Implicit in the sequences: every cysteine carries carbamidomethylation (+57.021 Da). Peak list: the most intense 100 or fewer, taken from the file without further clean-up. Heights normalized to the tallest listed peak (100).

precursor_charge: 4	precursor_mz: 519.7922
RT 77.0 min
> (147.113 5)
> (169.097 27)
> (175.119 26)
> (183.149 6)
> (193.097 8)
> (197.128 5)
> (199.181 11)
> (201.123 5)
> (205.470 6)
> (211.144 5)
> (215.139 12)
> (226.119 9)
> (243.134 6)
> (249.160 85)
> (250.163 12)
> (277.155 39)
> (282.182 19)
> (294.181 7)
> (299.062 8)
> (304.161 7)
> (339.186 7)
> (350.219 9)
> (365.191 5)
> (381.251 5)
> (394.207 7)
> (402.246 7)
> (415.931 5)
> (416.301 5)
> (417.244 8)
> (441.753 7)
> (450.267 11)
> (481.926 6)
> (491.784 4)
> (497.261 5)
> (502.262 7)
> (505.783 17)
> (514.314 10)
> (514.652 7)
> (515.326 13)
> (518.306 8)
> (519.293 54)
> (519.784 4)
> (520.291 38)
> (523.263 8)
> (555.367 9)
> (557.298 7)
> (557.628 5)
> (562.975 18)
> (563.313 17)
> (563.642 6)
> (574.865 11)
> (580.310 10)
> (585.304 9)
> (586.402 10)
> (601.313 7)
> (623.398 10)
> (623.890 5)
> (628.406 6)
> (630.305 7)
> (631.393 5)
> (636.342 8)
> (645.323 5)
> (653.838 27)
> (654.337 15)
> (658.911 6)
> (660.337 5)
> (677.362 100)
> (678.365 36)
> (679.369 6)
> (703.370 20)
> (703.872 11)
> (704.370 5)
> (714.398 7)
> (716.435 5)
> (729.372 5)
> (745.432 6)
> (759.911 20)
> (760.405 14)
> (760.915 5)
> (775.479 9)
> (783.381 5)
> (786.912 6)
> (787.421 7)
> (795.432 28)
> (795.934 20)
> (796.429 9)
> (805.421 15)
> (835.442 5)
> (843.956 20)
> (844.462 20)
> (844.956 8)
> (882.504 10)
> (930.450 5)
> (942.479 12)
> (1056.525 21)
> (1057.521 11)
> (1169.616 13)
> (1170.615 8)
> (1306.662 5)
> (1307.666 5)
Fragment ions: y1 +R at 175.12, y2 +E at 304.16, y3 +L at 417.24, y4 +Y at 580.31, y5 +P at 677.36, y5^2+ at 339.19, y6 +Q at 805.42, y7 +H at 942.48, y8 +N at 1056.53, y9 +I at 1169.62, y9^2+ at 585.30, y10 +H at 1306.66, y10^2+ at 653.84, y11^2+ +V at 703.37, y12^2+ +I at 759.91, y13^2+ +A at 795.43, y14^2+ +P at 843.96, y14^3+ at 562.98, b2 +YL at 277.16, y5-NH3 at 660.34, y6-H2O^2+ at 394.21, y10-NH3^2+ at 645.32, y13-NH3^2+ at 786.91, y14-NH3^2+ at 835.44, a2 at 249.16, int(PA) at 169.10, int(LP-CO) at 183.15, int(LP) at 211.14, int(LE-CO) at 215.14, int(QP) at 226.12, int(LE) at 243.13, int(LPA) at 282.18, int(IVH) at 350.22, int(HIN) at 365.19, int(PAIV) at 381.25, int(QPYL) at 502.26, int(PAIVH) at 518.31, int(PAIVHI) at 631.39, a2 iso1 at 250.16, y14^3+ iso1 at 563.31, y10^2+ iso1 at 654.34, y5 iso1 at 678.37, y5 iso2 at 679.37, y11^2+ iso1 at 703.87, y11^2+ iso2 at 704.37, y13-NH3^2+ iso1 at 787.42, y13^2+ iso1 at 795.93, y13^2+ iso2 at 796.43, y14^2+ iso1 at 844.46, y8 iso1 at 1057.52, y9 iso1 at 1170.62, y10 iso1 at 1307.67
Matches:
1. YLLPAIVHINHQPYLER 0.99
Formula: C98H150N26O24; Precursor mass error: +3.9 ppm; Cleavages seen: 15 of 16; Organism: Homo sapiens; Peptide ends: one end was not made by the enzyme; Order not shown by the fragments: Y1-L2

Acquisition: This one is from Homo sapiens. Sample conditions: material: cells; extract: anti-Flag immunoprecipitation. The protein sample was treated with trypsin for digestion. The measurements used Q Exactive HF as the mass spectrometer and HCD for fragmentation.